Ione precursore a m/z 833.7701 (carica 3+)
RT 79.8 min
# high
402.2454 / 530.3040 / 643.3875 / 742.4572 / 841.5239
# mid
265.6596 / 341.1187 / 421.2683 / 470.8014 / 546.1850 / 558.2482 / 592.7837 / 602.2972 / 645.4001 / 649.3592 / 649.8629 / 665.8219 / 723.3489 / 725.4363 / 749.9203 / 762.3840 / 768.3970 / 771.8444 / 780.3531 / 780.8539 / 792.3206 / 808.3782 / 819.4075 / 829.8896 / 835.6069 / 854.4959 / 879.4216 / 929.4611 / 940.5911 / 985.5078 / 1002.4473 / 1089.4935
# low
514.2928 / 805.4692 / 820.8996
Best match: VFEN[Ammonia-loss]GFDPLSLQNDVVVLQLNR
How sure: 35%
Other possibilities: other, 65%
Marked peaks:
402.2454 y3
530.3040 y4
265.6596 y4²⁺
643.3875 y5
742.4572 y6
841.5239 y7
421.2683 y7²⁺
940.5911 y8
470.8014 y8²⁺
649.3592 y11²⁺
854.4959 y15²⁺
792.3206 b7
1002.4473 b9
1089.4935 b10
725.4363 y6-NH3

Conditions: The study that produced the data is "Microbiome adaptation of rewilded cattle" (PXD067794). This sample is of Bos taurus origin. Proteolysis: trypsin. MS instrument: timsTOF Pro.